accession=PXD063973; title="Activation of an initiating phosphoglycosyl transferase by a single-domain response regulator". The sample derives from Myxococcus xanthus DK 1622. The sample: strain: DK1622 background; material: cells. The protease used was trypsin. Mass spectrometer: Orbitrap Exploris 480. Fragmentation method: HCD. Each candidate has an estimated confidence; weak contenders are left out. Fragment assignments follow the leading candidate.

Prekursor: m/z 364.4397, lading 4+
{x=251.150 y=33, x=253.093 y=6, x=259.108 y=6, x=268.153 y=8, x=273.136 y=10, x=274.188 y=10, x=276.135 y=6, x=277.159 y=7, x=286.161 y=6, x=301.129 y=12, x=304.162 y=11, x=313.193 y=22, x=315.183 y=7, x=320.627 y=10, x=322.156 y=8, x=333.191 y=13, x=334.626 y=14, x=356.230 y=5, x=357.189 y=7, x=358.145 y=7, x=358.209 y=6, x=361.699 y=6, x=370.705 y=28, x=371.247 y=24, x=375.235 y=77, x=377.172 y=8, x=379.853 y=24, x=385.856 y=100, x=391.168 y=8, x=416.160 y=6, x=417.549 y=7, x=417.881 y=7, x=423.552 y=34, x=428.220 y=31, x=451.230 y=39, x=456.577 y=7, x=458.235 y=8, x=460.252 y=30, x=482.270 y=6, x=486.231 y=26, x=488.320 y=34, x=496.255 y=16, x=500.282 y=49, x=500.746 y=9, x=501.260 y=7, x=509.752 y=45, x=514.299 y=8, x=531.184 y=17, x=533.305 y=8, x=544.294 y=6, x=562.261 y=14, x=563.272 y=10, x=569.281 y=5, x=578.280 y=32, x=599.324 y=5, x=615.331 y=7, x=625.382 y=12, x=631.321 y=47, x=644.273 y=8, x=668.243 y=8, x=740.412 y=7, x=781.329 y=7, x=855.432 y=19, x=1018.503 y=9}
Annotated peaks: 274.19 = y2+ +VR; 375.24 = y3+ +T; 488.32 = y4+ +I; 625.38 = y5+ +H; 313.19 = y5++; 740.41 = y6+ +D; 370.71 = y6++; 855.43 = y7+ +N[+0.9840]; 428.22 = y7++; 1018.50 = y8+ +Y; 509.75 = y8++; 578.28 = y9++ +H; 385.86 = y9+++; 423.55 = y10+++ +I; 456.58 = y11+++ +V; 358.21 = y3-NH3+; 361.70 = y6-H2O++; 500.75 = y8-H2O++; 569.28 = y9-H2O++; 251.15 = int(IH); 253.09 = int(DH); 273.14 = int(HY-CO); 301.13 = int(HY); 416.16 = int(HYN[+0.9840]); 531.18 = int(HYN[+0.9840]D)
Peptide matches:
* SVIHYN[+0.9840]DHITVR [0.99]
Explained intensity: 54%; Bond coverage: 10 of 11; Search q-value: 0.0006; Protein's organism: Myxococcus xanthus; Residues whose order the peaks leave open: V11-R12